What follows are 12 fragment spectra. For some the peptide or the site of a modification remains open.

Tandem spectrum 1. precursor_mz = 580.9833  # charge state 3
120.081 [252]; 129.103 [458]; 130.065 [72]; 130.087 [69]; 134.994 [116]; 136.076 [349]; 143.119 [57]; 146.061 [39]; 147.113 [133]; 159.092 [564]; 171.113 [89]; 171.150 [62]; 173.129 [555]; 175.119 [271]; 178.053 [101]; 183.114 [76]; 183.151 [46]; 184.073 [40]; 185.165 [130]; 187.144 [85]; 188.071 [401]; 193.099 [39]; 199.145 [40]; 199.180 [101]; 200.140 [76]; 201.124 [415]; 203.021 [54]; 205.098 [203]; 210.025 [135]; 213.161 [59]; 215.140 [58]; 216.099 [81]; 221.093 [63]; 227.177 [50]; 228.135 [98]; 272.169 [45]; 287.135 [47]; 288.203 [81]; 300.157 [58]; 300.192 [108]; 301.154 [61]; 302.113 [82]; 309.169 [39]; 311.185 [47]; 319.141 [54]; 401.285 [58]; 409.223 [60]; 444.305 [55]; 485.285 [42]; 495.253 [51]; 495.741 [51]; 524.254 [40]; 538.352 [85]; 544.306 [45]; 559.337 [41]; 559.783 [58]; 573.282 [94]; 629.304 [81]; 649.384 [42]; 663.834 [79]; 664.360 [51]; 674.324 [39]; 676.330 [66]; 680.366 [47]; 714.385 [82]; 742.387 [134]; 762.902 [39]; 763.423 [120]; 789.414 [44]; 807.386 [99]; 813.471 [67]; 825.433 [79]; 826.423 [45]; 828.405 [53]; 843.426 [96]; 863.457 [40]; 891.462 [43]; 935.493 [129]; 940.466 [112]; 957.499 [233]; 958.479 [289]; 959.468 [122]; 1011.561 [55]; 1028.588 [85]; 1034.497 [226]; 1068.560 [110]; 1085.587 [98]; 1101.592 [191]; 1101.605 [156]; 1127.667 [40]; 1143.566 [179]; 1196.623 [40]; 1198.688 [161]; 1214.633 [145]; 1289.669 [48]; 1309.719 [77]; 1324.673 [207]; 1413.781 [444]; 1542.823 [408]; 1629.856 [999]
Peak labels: 175.119 is y1 +R, 288.203 is y2 +L, 401.285 is y3 +I, 538.352 is y4 +H, 813.471 is y6 +FQ, 1085.587 is y9 +QGS, 1214.633 is y10 +E, 201.124 is b2 +SL, 300.192 is b3 +V, 649.384 is y5-NH3, 1068.560 is y9-NH3, 1196.623 is y10-H2O, 1324.673 is y11-H2O, 183.114 is b2-H2O, 173.129 is a2, 120.081 is Imm-F
Match: SLVVQEQGSFQHILR, 99%
Molecular formula: C77H125N23O23; Neutral mass: 1739.928 Da

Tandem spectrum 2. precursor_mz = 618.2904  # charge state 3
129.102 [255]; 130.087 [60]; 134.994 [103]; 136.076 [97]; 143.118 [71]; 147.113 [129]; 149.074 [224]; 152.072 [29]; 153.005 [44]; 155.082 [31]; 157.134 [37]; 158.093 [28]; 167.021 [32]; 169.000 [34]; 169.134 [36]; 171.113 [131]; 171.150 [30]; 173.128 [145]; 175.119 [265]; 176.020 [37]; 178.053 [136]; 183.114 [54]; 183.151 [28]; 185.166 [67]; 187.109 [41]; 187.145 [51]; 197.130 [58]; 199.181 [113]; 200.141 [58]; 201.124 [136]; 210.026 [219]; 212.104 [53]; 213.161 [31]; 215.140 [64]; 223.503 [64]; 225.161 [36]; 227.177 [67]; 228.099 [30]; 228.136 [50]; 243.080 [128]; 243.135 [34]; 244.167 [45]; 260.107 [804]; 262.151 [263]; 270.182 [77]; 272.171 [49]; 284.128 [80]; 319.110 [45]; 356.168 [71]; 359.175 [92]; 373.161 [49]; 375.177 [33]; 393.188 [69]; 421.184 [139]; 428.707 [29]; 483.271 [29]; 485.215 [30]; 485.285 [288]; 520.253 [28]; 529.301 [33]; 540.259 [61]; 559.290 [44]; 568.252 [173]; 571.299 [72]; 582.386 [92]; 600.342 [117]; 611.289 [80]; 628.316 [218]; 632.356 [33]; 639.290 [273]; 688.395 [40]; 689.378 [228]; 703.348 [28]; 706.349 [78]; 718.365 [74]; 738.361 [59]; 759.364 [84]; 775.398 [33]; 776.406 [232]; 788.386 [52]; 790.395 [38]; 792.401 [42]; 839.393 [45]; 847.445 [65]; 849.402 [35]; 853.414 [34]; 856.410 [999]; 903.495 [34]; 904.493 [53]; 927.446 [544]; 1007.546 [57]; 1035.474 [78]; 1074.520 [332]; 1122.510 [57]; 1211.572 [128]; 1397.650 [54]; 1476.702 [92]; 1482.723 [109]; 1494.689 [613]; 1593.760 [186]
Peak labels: 175.119 is y1 +R, 571.299 is y5, 628.316 is y6 +G, 759.364 is y7 +M, 856.410 is y8 +P, 428.707 is y8 2+, 927.446 is y9 +A, 1074.520 is y10 +F, 1211.572 is y11 +H, 1397.650 is y13 +GE, 1494.689 is y14 +P, 1593.760 is y15 +V, 260.107 is b2 +MQ, 359.175 is b3 +V, 158.093 is y1-NH3, 611.289 is y6-NH3, 839.393 is y8-NH3, 788.386 is y15-H2O 2+, 243.080 is b2-NH3, 155.082 is internal-PG, 169.134 is internal-VP-CO, 197.130 is internal-VP, 200.141 is internal-QV-CO, 212.104 is internal-PN, 228.136 is internal-QV, 421.184 is internal-PGEH, 485.215 is internal-EHFA, 568.252 is internal-PGEHF, 639.290 is internal-PGEHFA
Match: MQVPGEHFAPMGPNGQR, 99%
Molecular formula: C79H121N25O23S2; Neutral mass: 1851.849 Da

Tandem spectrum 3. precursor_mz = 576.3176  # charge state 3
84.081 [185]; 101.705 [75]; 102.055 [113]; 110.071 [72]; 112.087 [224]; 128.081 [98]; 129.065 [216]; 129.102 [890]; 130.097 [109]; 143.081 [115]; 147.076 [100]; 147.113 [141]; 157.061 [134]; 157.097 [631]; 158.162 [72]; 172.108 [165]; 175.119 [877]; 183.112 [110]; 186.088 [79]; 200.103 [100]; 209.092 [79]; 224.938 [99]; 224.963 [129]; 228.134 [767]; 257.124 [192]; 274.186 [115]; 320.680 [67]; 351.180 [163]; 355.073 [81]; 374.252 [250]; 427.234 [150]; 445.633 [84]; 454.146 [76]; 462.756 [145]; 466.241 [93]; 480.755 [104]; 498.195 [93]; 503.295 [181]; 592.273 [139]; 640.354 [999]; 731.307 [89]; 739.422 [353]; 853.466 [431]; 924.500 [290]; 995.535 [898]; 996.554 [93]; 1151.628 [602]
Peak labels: 147.113 is y1 +K, 143.081 is b2 +AA, 640.354 is b7, 320.680 is b7 2+, 853.466 is b10 +AAA, 924.500 is b11 +A, 462.756 is b11 2+, 129.102 is y1-H2O, 200.103 is internal-AAG, 84.081 is Imm-K-NH3, 102.055 is Imm-E, 112.087 is Imm-R-NH3
Match: AAQRAAAAAAAREAAGATK, 90%
Molecular formula: C70H123N27O24; Neutral mass: 1725.931 Da

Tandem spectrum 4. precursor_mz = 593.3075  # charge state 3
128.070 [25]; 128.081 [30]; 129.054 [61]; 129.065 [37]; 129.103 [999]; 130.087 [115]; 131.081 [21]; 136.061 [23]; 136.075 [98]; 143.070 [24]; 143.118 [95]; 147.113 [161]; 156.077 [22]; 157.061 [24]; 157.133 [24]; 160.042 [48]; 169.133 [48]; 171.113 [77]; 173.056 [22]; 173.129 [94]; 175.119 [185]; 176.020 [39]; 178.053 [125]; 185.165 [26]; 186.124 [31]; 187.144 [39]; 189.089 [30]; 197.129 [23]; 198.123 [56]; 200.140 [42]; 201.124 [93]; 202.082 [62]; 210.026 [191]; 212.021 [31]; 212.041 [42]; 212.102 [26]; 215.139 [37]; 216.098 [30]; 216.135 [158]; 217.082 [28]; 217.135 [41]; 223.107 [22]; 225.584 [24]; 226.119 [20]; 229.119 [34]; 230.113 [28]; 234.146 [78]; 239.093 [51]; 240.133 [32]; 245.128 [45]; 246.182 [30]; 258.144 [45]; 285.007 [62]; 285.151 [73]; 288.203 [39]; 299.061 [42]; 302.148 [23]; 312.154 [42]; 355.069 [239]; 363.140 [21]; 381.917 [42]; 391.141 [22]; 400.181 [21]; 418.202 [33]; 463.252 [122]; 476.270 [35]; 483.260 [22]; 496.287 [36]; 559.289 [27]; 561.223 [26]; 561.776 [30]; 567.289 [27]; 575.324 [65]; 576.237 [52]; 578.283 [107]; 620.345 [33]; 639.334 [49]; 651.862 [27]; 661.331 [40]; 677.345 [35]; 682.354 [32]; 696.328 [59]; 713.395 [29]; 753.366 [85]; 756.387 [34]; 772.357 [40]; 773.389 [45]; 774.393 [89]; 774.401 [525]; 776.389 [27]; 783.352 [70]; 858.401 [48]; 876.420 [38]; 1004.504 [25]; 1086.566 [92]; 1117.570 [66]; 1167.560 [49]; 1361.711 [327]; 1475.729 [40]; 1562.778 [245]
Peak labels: 147.113 is y1 +K, 234.146 is y2 +S, 463.252 is y4 +TQ, 578.283 is y5 +D, 677.345 is y6 +V, 774.401 is y7 +P, 1117.570 is y11, 559.289 is y11 2+, 1361.711 is y13 +PF, 1475.729 is y14 +N, 1562.778 is y15 +S, 216.135 is b2 +SK, 661.331 is b6, 876.420 is b9 +GSA, 1004.504 is b10 +K, 129.103 is y1-H2O, 130.087 is y1-NH3, 756.387 is y7-H2O, 773.389 is y15-NH3 2+, 198.123 is b2-H2O, 285.151 is b3-H2O, 400.181 is b4-NH3, 858.401 is b9-H2O, 216.098 is internal-GSA, 302.148 is internal-PFG, 312.154 is internal-PVD
Match: SKSNPFGSAKPVDTQSK, 99%
Molecular formula: C76H124N22O27; Neutral mass: 1776.901 Da

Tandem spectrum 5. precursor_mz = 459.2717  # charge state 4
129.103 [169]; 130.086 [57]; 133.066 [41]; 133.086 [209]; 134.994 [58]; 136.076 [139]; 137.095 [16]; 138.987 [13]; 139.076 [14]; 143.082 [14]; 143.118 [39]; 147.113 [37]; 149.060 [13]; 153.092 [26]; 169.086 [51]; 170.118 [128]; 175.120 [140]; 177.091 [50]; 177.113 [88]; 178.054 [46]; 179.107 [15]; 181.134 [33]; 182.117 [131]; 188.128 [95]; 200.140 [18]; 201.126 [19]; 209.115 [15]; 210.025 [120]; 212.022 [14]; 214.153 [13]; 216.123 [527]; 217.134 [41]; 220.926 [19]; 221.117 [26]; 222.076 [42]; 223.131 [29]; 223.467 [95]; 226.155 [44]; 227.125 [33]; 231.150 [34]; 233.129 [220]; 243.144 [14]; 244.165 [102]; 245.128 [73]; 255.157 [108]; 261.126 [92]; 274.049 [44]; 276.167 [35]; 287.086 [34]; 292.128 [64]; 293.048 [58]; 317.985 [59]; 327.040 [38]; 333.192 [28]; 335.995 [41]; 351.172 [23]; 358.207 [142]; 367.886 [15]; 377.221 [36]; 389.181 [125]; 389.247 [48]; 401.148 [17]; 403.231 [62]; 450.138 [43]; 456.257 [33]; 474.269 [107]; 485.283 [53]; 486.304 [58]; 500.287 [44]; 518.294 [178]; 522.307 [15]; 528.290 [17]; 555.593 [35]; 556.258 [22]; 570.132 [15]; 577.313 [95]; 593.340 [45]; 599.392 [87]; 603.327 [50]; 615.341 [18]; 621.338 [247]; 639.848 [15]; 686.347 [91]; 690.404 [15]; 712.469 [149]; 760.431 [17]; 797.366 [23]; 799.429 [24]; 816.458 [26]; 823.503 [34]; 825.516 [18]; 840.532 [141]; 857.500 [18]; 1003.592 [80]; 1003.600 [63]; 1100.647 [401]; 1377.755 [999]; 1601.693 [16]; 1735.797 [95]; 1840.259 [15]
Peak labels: 147.113 is y1 +K, 244.165 is y2 +P, 358.207 is y3 +N, 486.304 is y4 +K, 599.392 is y5 +L, 712.469 is y6 +I, 840.532 is y7 +Q, 1003.592 is y8 +Y, 1100.647 is y9 +P, 377.221 is b3 +KTF, 474.269 is b4 +P, 621.338 is b5 +F, 129.103 is y1-H2O, 130.086 is y1-NH3, 226.155 is y2-H2O, 823.503 is y7-NH3, 456.257 is b4-H2O, 603.327 is b5-H2O, 389.181 is internal-PYQ, 518.294 is internal-YQIL, 136.076 is Imm-Y
Match: KTFPFLPYQILKNPK, 99%
Molecular formula: C91H140N20O20; Neutral mass: 1833.058 Da

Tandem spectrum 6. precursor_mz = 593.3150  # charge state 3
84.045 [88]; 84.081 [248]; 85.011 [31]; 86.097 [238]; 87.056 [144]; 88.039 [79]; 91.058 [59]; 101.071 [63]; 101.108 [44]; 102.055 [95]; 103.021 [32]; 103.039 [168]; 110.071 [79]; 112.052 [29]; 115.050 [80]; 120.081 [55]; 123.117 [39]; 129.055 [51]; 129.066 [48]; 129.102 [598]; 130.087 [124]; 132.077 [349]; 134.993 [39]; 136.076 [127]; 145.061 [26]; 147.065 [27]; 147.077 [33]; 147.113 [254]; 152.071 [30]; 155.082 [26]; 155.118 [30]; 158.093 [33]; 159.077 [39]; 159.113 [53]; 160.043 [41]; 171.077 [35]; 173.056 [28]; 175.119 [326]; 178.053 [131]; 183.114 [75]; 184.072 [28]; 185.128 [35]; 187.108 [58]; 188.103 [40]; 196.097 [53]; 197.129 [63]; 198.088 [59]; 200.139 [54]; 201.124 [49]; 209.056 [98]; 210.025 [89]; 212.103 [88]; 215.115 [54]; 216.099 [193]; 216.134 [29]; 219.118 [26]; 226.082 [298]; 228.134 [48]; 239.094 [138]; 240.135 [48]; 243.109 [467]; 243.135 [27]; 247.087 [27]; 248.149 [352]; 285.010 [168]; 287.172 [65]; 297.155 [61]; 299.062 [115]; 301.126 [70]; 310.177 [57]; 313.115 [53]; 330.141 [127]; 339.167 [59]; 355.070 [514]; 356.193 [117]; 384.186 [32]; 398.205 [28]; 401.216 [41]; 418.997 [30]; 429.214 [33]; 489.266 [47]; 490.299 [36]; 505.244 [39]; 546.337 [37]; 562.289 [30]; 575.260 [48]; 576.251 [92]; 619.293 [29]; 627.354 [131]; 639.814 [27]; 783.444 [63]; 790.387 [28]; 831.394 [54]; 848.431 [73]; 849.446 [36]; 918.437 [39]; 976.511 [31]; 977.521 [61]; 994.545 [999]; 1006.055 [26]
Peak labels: 147.113 is y1 +K, 490.299 is y4 +NTK, 627.354 is y5 +H, 783.444 is y7 +GV, 994.545 is y9 +PN, 243.109 is b2 +NQ, 356.193 is b3 +L, 129.102 is y1-H2O, 130.087 is y1-NH3, 977.521 is y9-NH3, 489.266 is y9-NH3 2+, 226.082 is b2-NH3, 339.167 is b3-NH3, 87.056 is a1, 215.115 is a2, 198.088 is internal-TGG-H2O, 216.099 is internal-TGG, 330.141 is internal-NTGG, 619.293 is internal-PNGVHN, 84.045 is Imm-Q-NH3, 84.081 is Imm-K-NH3, 86.097 is Imm-L/I, 101.071 is Imm-Q, 101.108 is Imm-K, 110.071 is Imm-H
Match: NQLNTGGVPNGVHNTKK, 90%
Molecular formula: C74H124N26O25; Neutral mass: 1776.923 Da

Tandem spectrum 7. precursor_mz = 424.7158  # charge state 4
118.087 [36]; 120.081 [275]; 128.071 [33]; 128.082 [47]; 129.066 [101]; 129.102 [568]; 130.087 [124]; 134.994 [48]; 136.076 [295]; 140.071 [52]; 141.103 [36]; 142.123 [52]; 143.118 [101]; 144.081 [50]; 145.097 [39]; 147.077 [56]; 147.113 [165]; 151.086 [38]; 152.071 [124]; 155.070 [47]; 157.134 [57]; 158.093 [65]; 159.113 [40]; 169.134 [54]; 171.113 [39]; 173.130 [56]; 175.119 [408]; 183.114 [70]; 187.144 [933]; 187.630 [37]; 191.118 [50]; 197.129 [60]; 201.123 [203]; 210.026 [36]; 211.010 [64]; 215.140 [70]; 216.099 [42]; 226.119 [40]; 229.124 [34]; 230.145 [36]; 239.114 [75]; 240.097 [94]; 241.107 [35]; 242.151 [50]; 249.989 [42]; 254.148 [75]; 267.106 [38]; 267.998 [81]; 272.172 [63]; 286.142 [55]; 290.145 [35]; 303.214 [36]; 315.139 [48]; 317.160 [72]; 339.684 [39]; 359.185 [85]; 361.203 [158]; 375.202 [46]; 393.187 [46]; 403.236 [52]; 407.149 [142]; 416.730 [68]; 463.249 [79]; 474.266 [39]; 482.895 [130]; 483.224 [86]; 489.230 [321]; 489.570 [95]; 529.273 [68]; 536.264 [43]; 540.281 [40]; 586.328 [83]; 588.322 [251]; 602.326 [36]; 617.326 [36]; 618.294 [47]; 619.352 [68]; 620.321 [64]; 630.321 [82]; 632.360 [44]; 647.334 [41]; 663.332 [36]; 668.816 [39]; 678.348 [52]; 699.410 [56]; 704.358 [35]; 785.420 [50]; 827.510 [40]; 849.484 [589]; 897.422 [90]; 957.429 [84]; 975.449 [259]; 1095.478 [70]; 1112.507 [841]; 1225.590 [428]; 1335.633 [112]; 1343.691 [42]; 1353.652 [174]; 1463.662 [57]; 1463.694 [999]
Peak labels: 175.119 is y1 +R, 230.145 is y3 2+ +RQ, 588.322 is y4 +E, 359.185 is y5 2+ +E, 975.449 is y7 +EE, 1112.507 is y8 +H, 1225.590 is y9 +I, 1353.652 is y10 +Q, 215.140 is b2 +TI, 361.203 is b6 2+, 158.093 is y1-NH3, 957.429 is y7-H2O, 1095.478 is y8-NH3, 1335.633 is y10-H2O, 668.816 is y10-NH3 2+, 1463.694 is y11-H2O, 197.129 is b2-H2O, 187.144 is a2, 242.151 is internal-IQ
Match: TIQQIHEEEERQR, 99%
Molecular formula: C69H114N24O26; Neutral mass: 1694.834 Da

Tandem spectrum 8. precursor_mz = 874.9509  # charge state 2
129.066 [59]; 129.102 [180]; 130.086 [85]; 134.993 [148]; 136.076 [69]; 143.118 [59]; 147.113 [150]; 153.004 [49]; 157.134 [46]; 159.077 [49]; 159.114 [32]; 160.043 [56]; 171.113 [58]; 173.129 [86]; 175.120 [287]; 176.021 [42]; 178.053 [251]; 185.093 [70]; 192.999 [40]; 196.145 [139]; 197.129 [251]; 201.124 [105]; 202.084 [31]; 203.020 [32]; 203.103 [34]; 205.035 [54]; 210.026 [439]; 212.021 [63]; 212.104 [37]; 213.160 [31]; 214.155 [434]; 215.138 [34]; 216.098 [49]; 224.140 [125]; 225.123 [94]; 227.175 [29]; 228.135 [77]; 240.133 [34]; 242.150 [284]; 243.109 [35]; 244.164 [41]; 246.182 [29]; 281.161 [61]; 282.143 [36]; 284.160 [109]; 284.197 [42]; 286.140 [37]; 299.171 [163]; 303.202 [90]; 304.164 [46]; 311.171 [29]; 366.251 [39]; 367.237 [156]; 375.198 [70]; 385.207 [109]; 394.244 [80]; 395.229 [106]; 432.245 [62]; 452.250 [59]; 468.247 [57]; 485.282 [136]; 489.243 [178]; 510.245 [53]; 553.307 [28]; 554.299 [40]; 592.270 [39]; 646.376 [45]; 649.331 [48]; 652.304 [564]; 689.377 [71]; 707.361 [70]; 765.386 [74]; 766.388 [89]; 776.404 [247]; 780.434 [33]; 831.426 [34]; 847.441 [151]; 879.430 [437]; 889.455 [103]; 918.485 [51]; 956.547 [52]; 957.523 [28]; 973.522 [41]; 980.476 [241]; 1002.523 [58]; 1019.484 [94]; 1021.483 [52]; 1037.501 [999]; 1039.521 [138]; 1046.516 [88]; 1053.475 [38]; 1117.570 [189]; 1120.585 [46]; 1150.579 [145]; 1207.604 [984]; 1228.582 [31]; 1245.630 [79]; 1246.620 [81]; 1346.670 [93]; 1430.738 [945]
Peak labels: 147.113 is y1 +K, 246.182 is y2 +V, 303.202 is y3 +G, 432.245 is y4 +E, 646.376 is y6 +TI, 889.455 is y8 +NE, 1117.570 is y10 +DI, 1245.630 is y11 +Q, 1346.670 is y12 +T, 201.124 is b2 +LS, 129.102 is y1-H2O, 130.086 is y1-NH3, 284.160 is b3-H2O, 385.207 is b4-H2O, 173.129 is a2
Match: LSTTTQDINETIEGVK, 90%
Molecular formula: C73H125N19O30; Neutral mass: 1747.887 Da

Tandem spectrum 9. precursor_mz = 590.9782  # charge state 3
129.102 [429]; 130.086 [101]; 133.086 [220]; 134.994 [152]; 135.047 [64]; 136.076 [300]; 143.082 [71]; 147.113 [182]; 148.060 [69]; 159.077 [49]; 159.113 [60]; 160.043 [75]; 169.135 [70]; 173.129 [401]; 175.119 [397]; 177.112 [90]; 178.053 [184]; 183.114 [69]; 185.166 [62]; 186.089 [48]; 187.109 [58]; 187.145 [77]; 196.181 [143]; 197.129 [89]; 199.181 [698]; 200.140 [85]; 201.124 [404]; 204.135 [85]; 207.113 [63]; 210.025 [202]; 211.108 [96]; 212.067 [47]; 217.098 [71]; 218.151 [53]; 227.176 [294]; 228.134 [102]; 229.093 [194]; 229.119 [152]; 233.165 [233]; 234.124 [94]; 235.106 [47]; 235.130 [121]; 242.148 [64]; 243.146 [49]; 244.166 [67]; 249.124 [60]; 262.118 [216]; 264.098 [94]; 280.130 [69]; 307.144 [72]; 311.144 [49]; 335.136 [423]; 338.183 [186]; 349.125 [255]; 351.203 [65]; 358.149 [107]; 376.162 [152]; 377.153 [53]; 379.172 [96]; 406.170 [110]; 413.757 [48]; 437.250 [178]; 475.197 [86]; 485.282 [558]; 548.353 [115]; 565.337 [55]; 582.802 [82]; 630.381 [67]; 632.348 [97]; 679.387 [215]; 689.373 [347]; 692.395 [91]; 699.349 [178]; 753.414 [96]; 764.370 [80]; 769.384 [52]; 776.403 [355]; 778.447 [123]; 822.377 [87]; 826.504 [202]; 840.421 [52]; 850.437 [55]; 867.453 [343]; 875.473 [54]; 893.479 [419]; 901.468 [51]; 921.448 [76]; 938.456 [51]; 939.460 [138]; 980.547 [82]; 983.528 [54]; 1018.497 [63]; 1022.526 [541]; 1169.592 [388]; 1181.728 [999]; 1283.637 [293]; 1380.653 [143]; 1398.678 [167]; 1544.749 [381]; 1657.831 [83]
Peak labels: 175.119 is y1 +R, 338.183 is y2 +Y, 437.250 is y3 +V, 679.387 is y5 +NK, 778.447 is y6 +V, 893.479 is y7 +D, 1022.526 is y8 +E, 1169.592 is y9 +F, 1283.637 is y10 +N, 699.349 is y11 2+ +N, 1544.749 is y12 +F, 1657.831 is y13 +L, 227.176 is b2 +IL, 875.473 is y7-H2O, 1380.653 is y11-NH3, 764.370 is y12-NH3 2+, 199.181 is a2, 376.162 is internal-FNN, 136.076 is Imm-Y
Match: ILFNNFEDVNKVYR, 99%
Molecular formula: C82H123N21O23; Neutral mass: 1769.913 Da

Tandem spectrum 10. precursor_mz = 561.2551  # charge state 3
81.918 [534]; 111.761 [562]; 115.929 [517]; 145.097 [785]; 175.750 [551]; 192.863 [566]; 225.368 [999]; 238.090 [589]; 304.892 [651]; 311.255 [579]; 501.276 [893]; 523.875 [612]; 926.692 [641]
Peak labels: 145.097 is y3 2+ +AAK
Match: DLTM(ox)EQEREMNAAK, 35%; DLTMEQEREM(ox)NAAK, 20%
The site of the modification is ambiguous.
Neutral mass: 1680.743 Da

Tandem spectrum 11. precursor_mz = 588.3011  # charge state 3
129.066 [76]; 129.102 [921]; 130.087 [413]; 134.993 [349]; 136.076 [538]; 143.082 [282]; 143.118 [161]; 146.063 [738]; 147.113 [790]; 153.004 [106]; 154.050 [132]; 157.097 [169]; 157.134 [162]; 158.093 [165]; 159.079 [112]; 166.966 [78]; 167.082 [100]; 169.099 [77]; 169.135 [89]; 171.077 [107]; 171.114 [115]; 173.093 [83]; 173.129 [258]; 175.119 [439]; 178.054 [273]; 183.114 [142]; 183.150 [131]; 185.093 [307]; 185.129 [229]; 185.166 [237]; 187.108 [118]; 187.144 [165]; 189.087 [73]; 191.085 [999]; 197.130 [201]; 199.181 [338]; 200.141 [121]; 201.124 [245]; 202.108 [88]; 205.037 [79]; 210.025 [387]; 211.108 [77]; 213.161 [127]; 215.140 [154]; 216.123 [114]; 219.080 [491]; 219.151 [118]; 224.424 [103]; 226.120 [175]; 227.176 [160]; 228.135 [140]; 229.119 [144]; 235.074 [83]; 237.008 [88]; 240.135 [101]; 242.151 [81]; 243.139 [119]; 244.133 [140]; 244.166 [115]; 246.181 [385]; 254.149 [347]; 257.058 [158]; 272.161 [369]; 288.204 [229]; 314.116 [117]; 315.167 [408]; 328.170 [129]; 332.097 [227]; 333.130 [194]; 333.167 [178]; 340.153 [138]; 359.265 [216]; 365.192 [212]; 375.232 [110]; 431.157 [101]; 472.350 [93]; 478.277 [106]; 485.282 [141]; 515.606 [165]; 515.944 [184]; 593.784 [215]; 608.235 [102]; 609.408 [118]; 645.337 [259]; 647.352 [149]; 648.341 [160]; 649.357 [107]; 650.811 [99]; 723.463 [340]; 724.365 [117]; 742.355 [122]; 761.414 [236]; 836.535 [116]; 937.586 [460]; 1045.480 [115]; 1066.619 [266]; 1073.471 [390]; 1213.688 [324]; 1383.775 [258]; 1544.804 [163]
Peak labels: 147.113 is y1 +K, 246.181 is y2 +V, 359.265 is y3 +I, 472.350 is y4 +L, 609.408 is y5 +H, 723.463 is y6 +N, 836.535 is y7 +I, 937.586 is y8 +T, 1066.619 is y9 +E, 1213.688 is y10 +F, 1544.804 is y13 +PSM(ox), 515.606 is y13 3+, 219.080 is b2 +MS, 129.102 is y1-H2O, 130.087 is y1-NH3, 191.085 is a2, 365.192 is internal-INH, 478.277 is internal-INHL, 608.235 is internal-PSM(ox)FE, 515.944 is y13 3+ iso1
Match: MSPSM(ox)FETINHLIVK, 50%; M(ox)SPSMFETINHLIVK, 50%
The site of the modification is ambiguous.
Neutral mass: 1761.881 Da

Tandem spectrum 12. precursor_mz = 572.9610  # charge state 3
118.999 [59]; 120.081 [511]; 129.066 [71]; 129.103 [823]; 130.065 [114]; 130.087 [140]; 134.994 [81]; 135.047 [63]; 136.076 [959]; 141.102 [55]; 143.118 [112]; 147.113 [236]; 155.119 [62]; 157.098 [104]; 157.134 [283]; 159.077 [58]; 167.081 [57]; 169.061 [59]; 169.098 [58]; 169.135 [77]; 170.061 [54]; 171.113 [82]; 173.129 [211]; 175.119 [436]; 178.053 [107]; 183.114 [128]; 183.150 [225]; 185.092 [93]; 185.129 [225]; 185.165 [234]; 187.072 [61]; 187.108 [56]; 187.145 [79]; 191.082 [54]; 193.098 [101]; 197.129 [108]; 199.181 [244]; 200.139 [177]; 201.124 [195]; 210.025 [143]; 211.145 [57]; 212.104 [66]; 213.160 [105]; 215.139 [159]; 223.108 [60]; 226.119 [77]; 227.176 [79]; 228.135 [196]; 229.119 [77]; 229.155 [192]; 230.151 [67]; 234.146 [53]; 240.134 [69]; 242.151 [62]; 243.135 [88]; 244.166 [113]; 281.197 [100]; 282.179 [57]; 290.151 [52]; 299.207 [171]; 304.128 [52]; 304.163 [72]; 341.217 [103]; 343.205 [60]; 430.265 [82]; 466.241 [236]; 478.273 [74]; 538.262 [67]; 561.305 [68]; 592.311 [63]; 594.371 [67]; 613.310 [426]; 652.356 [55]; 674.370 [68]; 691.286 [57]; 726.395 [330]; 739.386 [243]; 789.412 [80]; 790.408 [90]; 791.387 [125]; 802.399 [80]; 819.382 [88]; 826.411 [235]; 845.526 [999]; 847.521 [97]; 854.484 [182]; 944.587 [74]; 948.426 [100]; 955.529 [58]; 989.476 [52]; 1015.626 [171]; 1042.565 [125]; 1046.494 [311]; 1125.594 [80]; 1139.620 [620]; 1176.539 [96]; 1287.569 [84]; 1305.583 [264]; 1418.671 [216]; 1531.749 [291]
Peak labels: 175.119 is y1 +R, 466.241 is y4 +GYA, 613.310 is y5 +F, 726.395 is y6 +I, 854.484 is y7 +K, 955.529 is y8 +T, 478.273 is y8 2+, 1042.565 is y9 +S, 1139.620 is y10 +P, 187.072 is b2 +EG, 561.305 is y10-H2O 2+, 169.061 is b2-H2O, 159.077 is a2, 430.265 is internal-STKI, 120.081 is Imm-F, 136.076 is Imm-Y
Match: EGYLDPSTKIFGYAR, 90%
Molecular formula: C79H117N19O24; Neutral mass: 1715.861 Da

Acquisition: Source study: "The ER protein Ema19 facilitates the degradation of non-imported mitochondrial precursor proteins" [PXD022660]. Species in the dataset: Chlamydomonas reinhardtii and Saccharomyces cerevisiae. The study asks how the ER membrane protein Ema19 affects the fate of mitochondrial precursor proteins that fail to be imported in yeast. enzyme=trypsin. MS/MS acquired on Q Exactive HF. Peaks come from MaxQuant's processed lists, in which most multiply charged fragments are given as 1+.